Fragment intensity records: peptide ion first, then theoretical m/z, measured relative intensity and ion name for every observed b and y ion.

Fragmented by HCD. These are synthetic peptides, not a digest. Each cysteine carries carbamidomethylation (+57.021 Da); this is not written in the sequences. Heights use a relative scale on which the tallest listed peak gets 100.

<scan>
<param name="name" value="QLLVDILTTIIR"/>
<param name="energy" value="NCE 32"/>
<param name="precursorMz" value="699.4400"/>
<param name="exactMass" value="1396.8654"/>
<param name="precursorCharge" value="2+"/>
<x>175.119 242.150 288.203 355.234 401.287 415.279 454.302 502.335 569.329 603.382 682.413 716.466 829.551 944.578 1043.646 1156.730 1269.814</x>
<height>13.3 35.7 4.5 35.4 3.0 0.6 2.3 11.0 3.7 29.5 3.7 51.8 40.6 100.0 65.0 58.2 3.0</height>
<label>"y1" "b2" "y2" "b3" "y3" "y7^2" "b4" "y4" "b5" "y5" "b6" "y6" "y7" "y8" "y9" "y10" "y11"</label>
</scan>

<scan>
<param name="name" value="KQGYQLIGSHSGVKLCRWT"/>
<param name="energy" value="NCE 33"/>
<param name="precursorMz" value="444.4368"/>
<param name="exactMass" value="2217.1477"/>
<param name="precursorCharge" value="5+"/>
<x>120.066 239.126 257.161 303.156 306.145 314.182 368.184 415.217 432.231 444.751 462.246 463.235 477.246 481.766 495.272 500.930 510.276 538.624 553.792 605.304 665.838 694.349 700.370 718.388 735.361 742.404 750.891 863.456 962.524 1019.545 1106.578</x>
<height>23.6 1.4 11.1 7.1 1.6 21.5 8.2 39.1 22.8 12.0 10.2 92.3 34.8 2.3 23.5 42.2 9.8 2.6 41.5 28.3 12.6 100.0 1.8 9.6 31.0 3.6 13.9 13.2 2.8 7.9 10.0</height>
<label>"y1" "b4^2" "b2" "b5^2" "y2" "b3" "y5^2" "y10^3" "y6^2" "b8^2" "y3" "y12^3" "b4" "y7^2" "b14^3" "y13^3" "y8^2" "y14^3" "y9^2" "b5" "y11^2" "y12^2" "b18^3" "b6" "y5" "b14^2" "y13^2" "y6" "y7" "y8" "y9"</label>
</scan>

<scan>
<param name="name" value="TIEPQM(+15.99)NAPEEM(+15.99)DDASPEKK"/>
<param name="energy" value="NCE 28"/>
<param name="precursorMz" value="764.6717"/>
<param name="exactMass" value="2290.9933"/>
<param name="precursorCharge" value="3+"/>
<x>147.113 215.139 275.208 330.190 344.182 387.703 445.217 501.303 518.734 569.293 583.256 588.335 659.372 696.303 716.328 731.822 774.399 788.843 830.371 862.361 889.426 901.408 926.390 974.917 1036.462 1039.438 1165.504 1294.547 1391.599</x>
<height>3.9 69.3 8.2 1.4 27.7 1.3 1.7 14.5 5.7 0.9 4.3 4.4 7.6 32.4 1.6 9.6 5.5 6.6 4.5 10.4 5.8 3.5 4.1 100.0 3.7 22.5 3.3 1.0 12.6</height>
<label>"y1" "b2" "y2" "y6^2" "b3" "y7^2" "y8^2" "y4" "y9^2" "b5" "y10^2" "y5" "y6" "y12^2" "b6" "y13^2" "y7" "y14^2" "b7" "y15^2" "y8" "b8" "y16^2" "y17^2" "y9" "y18^2" "y10" "y11" "y12"</label>
</scan>

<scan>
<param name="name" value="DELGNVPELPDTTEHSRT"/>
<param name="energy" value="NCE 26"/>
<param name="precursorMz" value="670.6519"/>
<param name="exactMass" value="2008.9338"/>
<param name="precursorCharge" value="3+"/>
<x>120.066 245.077 276.167 358.161 363.199 415.182 500.258 522.241 529.225 578.783 628.294 629.300 643.305 691.831 741.365 798.387 826.897 831.396 883.439 1043.475 1156.559 1382.655</x>
<height>2.4 19.7 0.6 4.9 1.2 2.0 1.3 8.1 4.1 7.3 10.9 3.3 2.4 100.0 8.9 2.9 16.5 3.4 4.5 15.5 2.2 2.8</height>
<label>"y1" "b2" "y2" "b3" "y3" "b4" "y4" "y9^2" "b5" "y10^2" "b6" "y5" "y11^2" "y12^2" "y13^2" "y14^2" "y15^2" "y7" "y16^2" "y9" "y10" "y12"</label>
</scan>

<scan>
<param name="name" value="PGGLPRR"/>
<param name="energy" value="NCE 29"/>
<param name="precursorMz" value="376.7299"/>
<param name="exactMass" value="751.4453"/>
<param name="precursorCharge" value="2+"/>
<x>155.081 175.119 212.103 299.693 325.187 328.204 428.273 578.341 598.378 655.400</x>
<height>23.2 100.0 56.1 6.3 6.6 17.7 42.6 14.3 6.7 54.8</height>
<label>"b2" "y1" "b3" "y5^2" "b4" "y6^2" "y3" "b6" "y5" "y6"</label>
</scan>

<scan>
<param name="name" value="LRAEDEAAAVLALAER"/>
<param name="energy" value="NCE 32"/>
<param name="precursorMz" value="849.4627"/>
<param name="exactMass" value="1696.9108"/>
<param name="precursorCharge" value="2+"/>
<x>175.119 270.192 375.199 428.712 464.230 470.272 488.283 513.764 559.320 570.306 585.299 605.825 672.404 714.342 771.472 785.379 792.921 842.509 856.416 913.547 927.453 984.584 1026.521 1113.626 1139.605 1210.643 1228.653 1323.727 1357.696 1394.764 1428.733 1523.806</x>
<height>49.3 14.6 7.4 4.9 14.4 18.4 14.5 20.5 10.4 17.2 96.4 9.7 11.6 18.0 13.5 3.2 6.1 21.7 6.5 19.5 22.6 40.4 26.8 100.0 14.3 24.8 32.2 10.8 10.6 5.1 47.5 29.9</height>
<label>"y1" "b2" "y3" "b8^2" "b9^2" "b4" "y4" "b10^2" "y5" "b11^2" "b5" "b12^2" "y6" "b6" "y7" "b7" "y15^2" "y8" "b8" "y9" "b9" "y10" "b10" "y11" "b11" "b12" "y12" "b13" "y13" "b14" "y14" "b15"</label>
</scan>

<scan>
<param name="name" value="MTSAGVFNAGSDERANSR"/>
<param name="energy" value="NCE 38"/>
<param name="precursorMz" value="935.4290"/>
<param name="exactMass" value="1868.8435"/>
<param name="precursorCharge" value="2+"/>
<x>175.119 233.095 262.151 376.194 447.231 448.186 531.750 603.332 662.305 732.375 819.385</x>
<height>100.0 30.2 26.3 31.1 70.6 34.8 26.4 28.8 47.0 50.4 55.4</height>
<label>"y1" "b2" "y2" "y3" "y4" "b5" "y10^2" "y5" "y12^2" "y6" "y16^2"</label>
</scan>

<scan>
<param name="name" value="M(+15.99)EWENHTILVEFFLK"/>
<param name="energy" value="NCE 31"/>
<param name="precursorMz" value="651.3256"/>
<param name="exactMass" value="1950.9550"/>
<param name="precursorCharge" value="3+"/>
<x>147.113 260.197 277.085 407.265 422.158 463.165 472.682 529.224 554.334 555.334 585.766 623.863 635.300 680.885 683.376 706.250 745.406 782.445 838.446 843.309 895.529 902.967 944.357 1008.613 1057.441 1109.661 1170.525 1269.593 1398.636</x>
<height>59.5 60.4 36.8 36.6 15.8 19.6 28.2 7.1 48.7 14.7 6.7 13.3 7.8 13.9 59.3 5.9 14.5 79.6 52.5 4.9 100.0 13.4 9.0 54.1 9.4 32.3 6.7 7.1 5.4</height>
<label>"y1" "y2" "b2" "y3" "b6^2" "b3" "b7^2" "b8^2" "y4" "y9^2" "b9^2" "y10^2" "b10^2" "y11^2" "y5" "b5" "y12^2" "y6" "y13^2" "b6" "y7" "y14^2" "b7" "y8" "b8" "y9" "b9" "b10" "b11"</label>
</scan>